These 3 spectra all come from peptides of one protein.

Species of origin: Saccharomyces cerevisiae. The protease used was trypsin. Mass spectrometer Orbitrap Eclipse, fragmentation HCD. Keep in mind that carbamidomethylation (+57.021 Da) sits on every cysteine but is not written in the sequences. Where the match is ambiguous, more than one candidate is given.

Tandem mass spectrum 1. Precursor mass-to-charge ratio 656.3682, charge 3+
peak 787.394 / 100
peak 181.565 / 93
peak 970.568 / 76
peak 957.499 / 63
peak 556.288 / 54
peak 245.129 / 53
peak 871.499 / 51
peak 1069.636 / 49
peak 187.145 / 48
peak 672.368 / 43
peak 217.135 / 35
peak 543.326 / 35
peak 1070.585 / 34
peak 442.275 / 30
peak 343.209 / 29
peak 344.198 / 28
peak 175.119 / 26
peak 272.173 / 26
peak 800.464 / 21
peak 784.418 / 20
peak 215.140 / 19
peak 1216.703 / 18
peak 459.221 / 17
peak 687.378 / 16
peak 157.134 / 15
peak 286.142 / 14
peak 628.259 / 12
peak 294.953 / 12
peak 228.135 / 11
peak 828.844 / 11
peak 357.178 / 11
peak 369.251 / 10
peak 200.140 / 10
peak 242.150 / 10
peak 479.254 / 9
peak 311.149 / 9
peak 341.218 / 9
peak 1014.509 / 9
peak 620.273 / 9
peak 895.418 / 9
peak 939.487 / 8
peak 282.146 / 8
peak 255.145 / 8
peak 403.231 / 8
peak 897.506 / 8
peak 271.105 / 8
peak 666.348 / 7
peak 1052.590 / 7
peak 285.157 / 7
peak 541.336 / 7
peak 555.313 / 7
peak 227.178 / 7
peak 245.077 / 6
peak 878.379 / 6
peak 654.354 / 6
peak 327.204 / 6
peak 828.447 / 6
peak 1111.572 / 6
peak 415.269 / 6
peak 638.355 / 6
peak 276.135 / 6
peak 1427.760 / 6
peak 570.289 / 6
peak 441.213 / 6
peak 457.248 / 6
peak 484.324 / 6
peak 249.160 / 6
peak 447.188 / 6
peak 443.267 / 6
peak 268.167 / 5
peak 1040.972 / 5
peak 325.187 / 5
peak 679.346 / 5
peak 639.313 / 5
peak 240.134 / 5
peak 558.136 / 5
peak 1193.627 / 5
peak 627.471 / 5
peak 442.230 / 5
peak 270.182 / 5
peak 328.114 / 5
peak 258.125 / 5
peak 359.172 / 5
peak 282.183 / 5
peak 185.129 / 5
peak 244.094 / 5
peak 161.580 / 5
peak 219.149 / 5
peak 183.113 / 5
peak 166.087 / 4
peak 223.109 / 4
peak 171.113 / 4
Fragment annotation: y1+ (175.119) | y2+ (272.173) | y3+ (343.209) | y4+ (442.275) | y5+ (543.326) | y6+ (672.368) | y7+ (787.394) | y8+ (957.499) | y8++ (479.254) | y9+ (1070.585) | b2+ (215.140) | b5+ (541.336) | b7+ (784.418) | b8+ (897.506) | y2-NH3+ (255.145) | y6-H2O+ (654.354) | y8-H2O+ (939.487) | b3-H2O+ (325.187) | b6-NH3+ (638.355) | a2+ (187.145) | internal VAP (268.167) | internal QVV (327.204) | internal LQV (341.218) | internal NEL (357.178) | internal VVNE (442.230)
First choice: TLQVVNELLK(+42.01)DETVAPR, 0.99

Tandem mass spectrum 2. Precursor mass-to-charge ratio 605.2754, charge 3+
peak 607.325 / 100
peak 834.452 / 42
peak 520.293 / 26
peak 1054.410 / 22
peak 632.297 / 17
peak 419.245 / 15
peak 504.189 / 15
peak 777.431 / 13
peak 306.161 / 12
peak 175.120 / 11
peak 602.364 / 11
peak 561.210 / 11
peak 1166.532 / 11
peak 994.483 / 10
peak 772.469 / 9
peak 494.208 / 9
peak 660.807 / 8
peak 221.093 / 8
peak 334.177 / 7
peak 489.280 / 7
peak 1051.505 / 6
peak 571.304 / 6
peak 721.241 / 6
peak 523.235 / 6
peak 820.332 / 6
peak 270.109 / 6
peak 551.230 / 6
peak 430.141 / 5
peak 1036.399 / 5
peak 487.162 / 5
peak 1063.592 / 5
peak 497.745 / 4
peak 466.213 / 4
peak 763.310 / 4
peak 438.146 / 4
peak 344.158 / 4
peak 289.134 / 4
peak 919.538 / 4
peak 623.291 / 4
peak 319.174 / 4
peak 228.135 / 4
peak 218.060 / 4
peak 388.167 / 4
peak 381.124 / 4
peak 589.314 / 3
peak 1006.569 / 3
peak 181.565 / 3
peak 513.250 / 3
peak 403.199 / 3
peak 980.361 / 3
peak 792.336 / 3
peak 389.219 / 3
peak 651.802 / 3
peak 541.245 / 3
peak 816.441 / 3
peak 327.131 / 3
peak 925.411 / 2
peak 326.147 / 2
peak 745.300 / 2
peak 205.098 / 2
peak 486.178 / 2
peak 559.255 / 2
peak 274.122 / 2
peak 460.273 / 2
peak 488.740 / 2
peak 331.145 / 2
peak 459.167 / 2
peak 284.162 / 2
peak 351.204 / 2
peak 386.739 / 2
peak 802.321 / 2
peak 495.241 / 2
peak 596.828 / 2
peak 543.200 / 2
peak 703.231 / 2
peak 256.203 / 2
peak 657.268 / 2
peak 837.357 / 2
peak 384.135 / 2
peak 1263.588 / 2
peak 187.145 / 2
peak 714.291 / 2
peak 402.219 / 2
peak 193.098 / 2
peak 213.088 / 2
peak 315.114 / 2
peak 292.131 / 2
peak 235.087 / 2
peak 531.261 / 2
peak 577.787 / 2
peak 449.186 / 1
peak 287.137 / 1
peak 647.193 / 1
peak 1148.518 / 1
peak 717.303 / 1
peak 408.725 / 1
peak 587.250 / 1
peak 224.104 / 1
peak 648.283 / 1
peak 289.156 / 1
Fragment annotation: y1+ (175.120) | y2+ (306.161) | y3+ (419.245) | y4+ (520.293) | y5+ (607.325) | y11+ (1263.588) | y11++ (632.297) | y12++ (660.807) | b2+ (221.093) | b3+ (334.177) | b4+ (494.208) | b5+ (551.230) | b6+ (648.283) | b10+ (1036.399) | y2-NH3+ (289.134) | y3-NH3+ (402.219) | y5-H2O+ (589.314) | y11-H2O++ (623.291) | y12-H2O++ (651.802) | b7-NH3+ (745.300) | b8-NH3+ (802.321) | a2+ (193.098) | a4+ (466.213) | a5+ (523.235) | internal CG (218.060) | internal IC (274.122) | internal CGP (315.114) | internal GPNG (326.147) | internal GIC (331.145) | internal GICG (388.167) | internal PNGCG (486.178)
First choice: YGICGPNGCGK(+43.01)STLMR, 0.90

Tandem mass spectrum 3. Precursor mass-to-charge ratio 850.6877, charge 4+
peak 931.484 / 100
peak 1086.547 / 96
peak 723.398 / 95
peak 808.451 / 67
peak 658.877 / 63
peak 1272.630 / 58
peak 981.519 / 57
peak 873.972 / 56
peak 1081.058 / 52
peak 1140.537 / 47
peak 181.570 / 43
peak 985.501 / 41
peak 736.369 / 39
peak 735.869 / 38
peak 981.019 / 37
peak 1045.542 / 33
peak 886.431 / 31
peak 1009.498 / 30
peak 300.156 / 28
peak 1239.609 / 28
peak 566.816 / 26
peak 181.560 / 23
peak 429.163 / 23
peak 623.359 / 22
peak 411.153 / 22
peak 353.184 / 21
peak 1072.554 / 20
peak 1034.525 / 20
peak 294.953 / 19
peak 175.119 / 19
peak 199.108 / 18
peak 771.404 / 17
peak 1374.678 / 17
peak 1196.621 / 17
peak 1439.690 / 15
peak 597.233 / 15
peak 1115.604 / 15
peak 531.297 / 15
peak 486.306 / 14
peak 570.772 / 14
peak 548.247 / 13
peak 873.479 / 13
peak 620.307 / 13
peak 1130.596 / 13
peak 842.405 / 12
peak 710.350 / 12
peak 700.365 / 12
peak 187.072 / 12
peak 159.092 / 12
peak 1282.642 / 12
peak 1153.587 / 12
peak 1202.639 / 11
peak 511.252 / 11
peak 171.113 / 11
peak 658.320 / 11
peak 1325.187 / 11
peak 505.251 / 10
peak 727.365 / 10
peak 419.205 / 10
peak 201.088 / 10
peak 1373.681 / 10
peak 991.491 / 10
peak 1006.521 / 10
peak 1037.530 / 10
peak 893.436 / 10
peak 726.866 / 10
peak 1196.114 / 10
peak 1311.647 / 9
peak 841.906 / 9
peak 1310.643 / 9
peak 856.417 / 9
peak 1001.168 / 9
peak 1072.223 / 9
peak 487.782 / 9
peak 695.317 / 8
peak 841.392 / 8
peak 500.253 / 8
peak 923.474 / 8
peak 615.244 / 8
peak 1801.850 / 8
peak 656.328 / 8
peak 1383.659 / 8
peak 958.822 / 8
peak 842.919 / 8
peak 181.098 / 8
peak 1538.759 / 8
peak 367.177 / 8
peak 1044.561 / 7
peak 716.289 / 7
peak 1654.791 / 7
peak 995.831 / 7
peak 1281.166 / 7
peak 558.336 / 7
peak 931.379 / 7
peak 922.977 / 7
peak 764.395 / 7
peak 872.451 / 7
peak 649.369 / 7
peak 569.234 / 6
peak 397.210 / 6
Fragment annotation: y1+ (175.119) | y4+ (486.306) | y8++ (487.782) | y9++ (531.297) | y10++ (566.816) | y11++ (623.359) | y12++ (658.877) | y13++ (723.398) | y14++ (808.451) | y15++ (873.972) | y16++ (931.484) | y17++ (981.019) | y18++ (1045.542) | y19++ (1081.058) | y20++ (1130.596) | y21++ (1196.114) | y22++ (1281.166) | y26+++ (1001.168) | b2+ (187.072) | b3+ (300.156) | b9+ (1009.498) | b9++ (505.251) | b10+ (1140.537) | b10++ (570.772) | b11+ (1239.609) | b11++ (620.307) | b12+ (1310.643) | b13+ (1439.690) | b14+ (1538.759) | y9-NH3+ (1044.561) | y10-NH3+ (1115.604) | y16-NH3++ (922.977) | y19-NH3++ (1072.554) | b9-H2O+ (991.491) | a12+ (1282.642) | internal VA (171.113) | internal AE (201.088) | y16-NH3++ M+1 (923.474) | y17++ M+1 (981.519) | y21++ M+1 (1196.621) | b12+ M+1 (1311.647)
First choice: GELVESHSK(+42.01)MVAEVDMK(+42.01)EALASGQFRPLTR, 0.90

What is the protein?
Elongation factor 3A (YEF3, P16521).

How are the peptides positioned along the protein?
TLQVVNELLKDETVAPR (341-357), YGICGPNGCGKSTLMR (459-474), GELVESHSKMVAEVDMKEALASGQFRPLTR (843-872).

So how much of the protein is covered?
63 of 1044 residues; coverage 6%.